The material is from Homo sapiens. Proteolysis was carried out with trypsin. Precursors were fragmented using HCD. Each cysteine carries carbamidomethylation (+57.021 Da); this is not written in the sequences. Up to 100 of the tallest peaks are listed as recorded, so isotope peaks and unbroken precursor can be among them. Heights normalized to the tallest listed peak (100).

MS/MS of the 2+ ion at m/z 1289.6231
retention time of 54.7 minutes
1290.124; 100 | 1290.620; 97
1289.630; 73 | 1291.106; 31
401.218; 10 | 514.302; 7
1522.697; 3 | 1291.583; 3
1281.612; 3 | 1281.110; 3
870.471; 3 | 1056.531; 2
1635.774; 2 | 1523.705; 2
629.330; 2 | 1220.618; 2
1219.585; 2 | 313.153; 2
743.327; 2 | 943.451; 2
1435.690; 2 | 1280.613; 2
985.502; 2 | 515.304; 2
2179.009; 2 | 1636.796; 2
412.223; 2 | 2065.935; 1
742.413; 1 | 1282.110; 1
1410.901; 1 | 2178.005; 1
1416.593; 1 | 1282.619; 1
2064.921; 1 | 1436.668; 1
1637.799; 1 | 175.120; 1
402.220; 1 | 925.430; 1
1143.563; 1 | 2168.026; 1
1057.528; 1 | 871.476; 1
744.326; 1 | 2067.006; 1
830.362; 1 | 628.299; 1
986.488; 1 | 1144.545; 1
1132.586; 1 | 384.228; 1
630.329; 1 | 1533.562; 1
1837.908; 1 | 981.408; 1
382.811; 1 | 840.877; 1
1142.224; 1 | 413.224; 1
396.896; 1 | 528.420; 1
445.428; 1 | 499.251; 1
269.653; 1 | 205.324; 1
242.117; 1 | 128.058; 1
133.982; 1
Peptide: PSGAVSEDSILSSESFDQLDLPER (99%)
PTMs: none
Elemental formula: C109H172N28O44
Matched intensity: 18%
Cleavages seen: 19 of 23
Taxon: Homo sapiens
Neutral mass: 2577.232 Da
Assignments:
y1 +R: 175.120
y3 +PE: 401.218
y4 +L: 514.302
y5 +D: 629.330
y6 +L: 742.413
y7 +Q: 870.471
y8 +D: 985.502
y9 +F: 1132.586
y10 +S: 1219.585
y12 +SE: 1435.690
y13 +S: 1522.697
y14 +L: 1635.774
b3 +PSG: 242.117
b4 +A: 313.153
b5 +V: 412.223
b6 +S: 499.251
b7 +E: 628.299
b8 +D: 743.327
b9 +S: 830.362
b10 +I: 943.451
b11 +L: 1056.531
b12 +S: 1143.563
b20: 2064.921
b21 +L: 2178.005
b10-H2O: 925.430
a5: 384.228
p-H2O++: 1280.613
p-NH3++: 1281.110
y3 isotope: 402.220
b5 isotope: 413.224
y4 isotope: 515.304
y5 isotope: 630.329
b8 isotope: 744.326
y7 isotope: 871.476
b11 isotope: 1057.528
p-NH3++ isotope: 1281.612
p-NH3++ 2nd isotope: 1282.110
p-NH3++ 3rd isotope: 1282.619
y13 isotope: 1523.705
b20 isotope: 2065.935
b21 isotope: 2179.009